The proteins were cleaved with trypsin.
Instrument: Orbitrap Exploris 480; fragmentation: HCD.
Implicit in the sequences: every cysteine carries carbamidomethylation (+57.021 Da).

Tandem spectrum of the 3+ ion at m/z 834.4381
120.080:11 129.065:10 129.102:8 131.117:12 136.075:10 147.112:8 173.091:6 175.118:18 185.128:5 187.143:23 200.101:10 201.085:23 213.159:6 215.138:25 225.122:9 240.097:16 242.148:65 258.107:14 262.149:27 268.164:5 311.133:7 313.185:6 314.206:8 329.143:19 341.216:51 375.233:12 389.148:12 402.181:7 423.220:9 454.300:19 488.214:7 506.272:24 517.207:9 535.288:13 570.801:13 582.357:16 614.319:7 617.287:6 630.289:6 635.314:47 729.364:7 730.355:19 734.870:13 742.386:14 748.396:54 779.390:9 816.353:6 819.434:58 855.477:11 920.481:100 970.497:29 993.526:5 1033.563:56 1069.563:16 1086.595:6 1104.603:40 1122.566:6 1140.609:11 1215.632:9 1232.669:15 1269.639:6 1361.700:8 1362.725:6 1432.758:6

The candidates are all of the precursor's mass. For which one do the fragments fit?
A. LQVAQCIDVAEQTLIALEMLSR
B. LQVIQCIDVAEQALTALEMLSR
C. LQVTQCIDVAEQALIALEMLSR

B; LQVIQCIDVAEQALTALEMLSR. In terms of matched b and y ions, the counts are 9 for A, 22 for B and 10 for C.

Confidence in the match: very high, 99%
Peak identities: 173.09 internal TA, 175.12 y1, 185.13 internal AL, 187.14 internal LT-CO, 200.10 internal QA, 201.09 internal AE, 213.16 internal VI, 215.14 internal LT, 225.12 b2-NH3, 240.10 internal EQ-H2O, 242.15 b2, 258.11 internal EQ, 262.15 y2, 311.13 internal AEQ-H2O, 313.19 internal QAL, 329.14 internal AEQ, 341.22 b3, 375.23 y3, 389.15 internal CID, 402.18 internal IQC, 454.30 b4, 488.21 internal CIDV, 506.27 y4, 517.21 internal QCID, 582.36 b5, 635.31 y5, 742.39 b6, 748.40 y6, 819.43 y7, 855.48 b7, 920.48 y8, 970.50 b8, 1033.56 y9, 1069.56 b9, 1086.60 y10-H2O, 1104.60 y10, 1140.61 b10, 1215.63 y11-NH3, 1232.67 y11, 1269.64 b11, 1361.70 y12